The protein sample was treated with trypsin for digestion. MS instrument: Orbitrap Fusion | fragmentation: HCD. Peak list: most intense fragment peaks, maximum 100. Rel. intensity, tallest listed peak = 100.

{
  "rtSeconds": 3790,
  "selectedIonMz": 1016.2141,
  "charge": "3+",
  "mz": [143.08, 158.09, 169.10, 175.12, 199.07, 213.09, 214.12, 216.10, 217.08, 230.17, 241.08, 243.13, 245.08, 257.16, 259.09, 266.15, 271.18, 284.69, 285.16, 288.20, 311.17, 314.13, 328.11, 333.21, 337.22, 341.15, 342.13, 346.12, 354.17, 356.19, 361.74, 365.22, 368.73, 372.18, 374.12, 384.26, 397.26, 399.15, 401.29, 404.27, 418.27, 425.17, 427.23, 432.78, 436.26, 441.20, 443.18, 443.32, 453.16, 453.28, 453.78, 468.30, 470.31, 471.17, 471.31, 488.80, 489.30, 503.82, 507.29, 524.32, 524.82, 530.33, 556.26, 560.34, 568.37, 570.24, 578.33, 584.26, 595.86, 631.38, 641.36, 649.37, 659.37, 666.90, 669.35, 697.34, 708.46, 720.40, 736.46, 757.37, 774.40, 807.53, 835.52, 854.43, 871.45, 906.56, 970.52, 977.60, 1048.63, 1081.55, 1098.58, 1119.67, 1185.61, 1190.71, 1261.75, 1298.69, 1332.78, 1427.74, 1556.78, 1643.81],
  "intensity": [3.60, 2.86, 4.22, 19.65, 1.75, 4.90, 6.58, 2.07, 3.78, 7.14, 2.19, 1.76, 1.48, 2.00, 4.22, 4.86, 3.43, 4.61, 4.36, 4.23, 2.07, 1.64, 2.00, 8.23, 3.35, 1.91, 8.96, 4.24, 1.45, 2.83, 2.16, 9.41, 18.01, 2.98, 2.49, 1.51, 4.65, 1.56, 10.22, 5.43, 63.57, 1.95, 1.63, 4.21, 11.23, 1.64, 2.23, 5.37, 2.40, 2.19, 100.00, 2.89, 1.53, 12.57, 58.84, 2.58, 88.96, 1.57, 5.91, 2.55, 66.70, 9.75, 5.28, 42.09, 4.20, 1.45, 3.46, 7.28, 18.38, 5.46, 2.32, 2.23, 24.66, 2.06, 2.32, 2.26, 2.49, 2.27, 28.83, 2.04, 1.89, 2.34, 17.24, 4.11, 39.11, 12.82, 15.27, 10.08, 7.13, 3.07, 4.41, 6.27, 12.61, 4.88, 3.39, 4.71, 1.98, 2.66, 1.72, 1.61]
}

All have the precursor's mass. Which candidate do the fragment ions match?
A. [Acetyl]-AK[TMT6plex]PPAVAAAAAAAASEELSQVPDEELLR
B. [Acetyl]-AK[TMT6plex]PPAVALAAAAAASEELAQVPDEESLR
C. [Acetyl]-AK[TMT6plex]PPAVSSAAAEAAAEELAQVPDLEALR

[Acetyl]-AK[TMT6plex]PPAVAAAAAAAASEELSQVPDEELLR, choice A.

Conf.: secure
Labelled peaks: 143.08 AA internal, 158.09 y1-NH3, 169.10 PA internal, 175.12 y1, 199.07 SE-H2O internal, 213.09 PD internal, 214.12 AAA internal, 216.10 SQ internal, 217.08 SE internal, 230.17 whole tag, 241.08 EE-H2O internal, 243.13 EL internal, 245.08 DE internal, 259.09 EE internal, 266.15 PPA internal, 271.18 y2-NH3, 284.69 b3 2+, 285.16 AAAA internal, 288.20 y2, 328.11 SEE-H2O internal, 333.21 b4 2+, 342.13 PDE internal, 346.12 SEE internal, 354.17 EEL-H2O internal, 365.22 PPAV internal, 368.73 b5 2+, 372.18 EEL internal, 374.12 DEE internal, 384.26 y3-NH3, 401.29 y3, 418.27 b6 2+, 436.26 PPAVA internal, 441.20 VPDE internal, 443.32 a2, 453.78 b7 2+, 471.17 PDEE internal, 471.31 b2, 489.30 b8 2+, 507.29 PPAVAA internal, 524.82 b9 2+, 530.33 y4, 560.34 b10 2+, 568.37 b3, 584.26 PDEEL internal, 595.86 b11 2+, 631.38 b12 2+, 641.36 y5-H2O, 659.37 y5, 666.90 b13 2+, 697.34 PDEELL internal, 708.46 a5, 736.46 b5, 757.37 y6-NH3, 774.40 y6, 807.53 a6, 835.52 b6, 854.43 y7-NH3, 871.45 y7, 906.56 b7, 970.52 y8, 977.60 b8, 1048.63 b9, 1081.55 y9-NH3, 1098.58 y9, 1119.67 b10, 1185.61 y10, 1190.71 b11, 1261.75 b12, 1298.69 y11, 1332.78 b13, 1427.74 y12, 1556.78 y13, 1643.81 y14